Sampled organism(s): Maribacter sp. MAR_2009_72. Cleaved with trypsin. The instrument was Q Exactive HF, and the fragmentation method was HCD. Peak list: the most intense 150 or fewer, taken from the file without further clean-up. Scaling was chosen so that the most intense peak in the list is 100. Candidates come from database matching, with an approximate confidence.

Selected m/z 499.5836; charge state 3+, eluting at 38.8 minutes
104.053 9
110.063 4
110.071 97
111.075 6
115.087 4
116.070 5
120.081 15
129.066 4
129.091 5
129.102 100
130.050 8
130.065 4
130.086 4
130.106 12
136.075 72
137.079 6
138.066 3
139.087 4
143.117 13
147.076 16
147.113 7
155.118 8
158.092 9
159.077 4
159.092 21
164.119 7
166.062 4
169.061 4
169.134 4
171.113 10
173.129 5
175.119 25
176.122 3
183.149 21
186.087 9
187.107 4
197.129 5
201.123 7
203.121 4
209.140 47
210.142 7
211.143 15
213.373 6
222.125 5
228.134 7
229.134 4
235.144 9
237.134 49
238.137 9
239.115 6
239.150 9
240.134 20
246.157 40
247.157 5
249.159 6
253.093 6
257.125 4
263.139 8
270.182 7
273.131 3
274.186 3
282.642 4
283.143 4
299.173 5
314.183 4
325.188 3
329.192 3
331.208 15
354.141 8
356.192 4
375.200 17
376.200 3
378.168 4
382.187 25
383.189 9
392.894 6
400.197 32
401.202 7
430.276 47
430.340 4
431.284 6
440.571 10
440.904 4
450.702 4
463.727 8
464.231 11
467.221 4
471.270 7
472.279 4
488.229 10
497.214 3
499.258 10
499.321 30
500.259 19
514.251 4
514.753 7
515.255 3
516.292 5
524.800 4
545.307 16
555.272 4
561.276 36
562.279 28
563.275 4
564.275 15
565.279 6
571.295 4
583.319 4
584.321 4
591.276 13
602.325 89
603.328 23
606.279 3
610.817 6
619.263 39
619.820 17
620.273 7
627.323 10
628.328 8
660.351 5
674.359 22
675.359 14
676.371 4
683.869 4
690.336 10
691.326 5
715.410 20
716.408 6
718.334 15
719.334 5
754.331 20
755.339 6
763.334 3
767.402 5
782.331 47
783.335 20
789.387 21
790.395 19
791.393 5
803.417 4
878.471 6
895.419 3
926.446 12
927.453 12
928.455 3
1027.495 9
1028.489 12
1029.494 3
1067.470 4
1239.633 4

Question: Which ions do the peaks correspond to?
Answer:
175.119,y1 +R
274.186,y2 +V
331.208,y3 +G
430.276,y4 +V
545.307,y5 +D
602.325,y6 +G
715.410,y7 +I
878.471,y8 +Y
488.229,b4
619.263,b5 +M
782.331,b6 +Y
895.419,b7 +I
1067.470,b9 +GD
158.092,y1-NH3
314.183,y3-NH3
555.272,b5-CH4SO
718.334,b6-CH4SO
591.276,a5
104.053,immonium M
136.075,immonium Y
137.079,immonium Y M+1
176.122,y1 M+1
431.284,y4 M+1
603.328,y6 M+1
716.408,y7 M+1
719.334,b6-CH4SO M+1
783.335,b6 M+1

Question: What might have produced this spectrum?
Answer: M[+15.9949]RPSMYIGDVGVR
Confidence: very likely
Lower-ranked matches: MRPSM[+15.9949]YIGDVGVR - long shot
The peaks do not settle the modification site.
Likely co-fragmented peptide: HVYVQKPLTHDIWEAR (4+, m/z 498.77): b2 237.134, y2 246.157, y3 375.200, b3 400.197, y4 561.276, b5 627.323, y5 674.359, y6 789.387, y7 926.446, y8 1027.495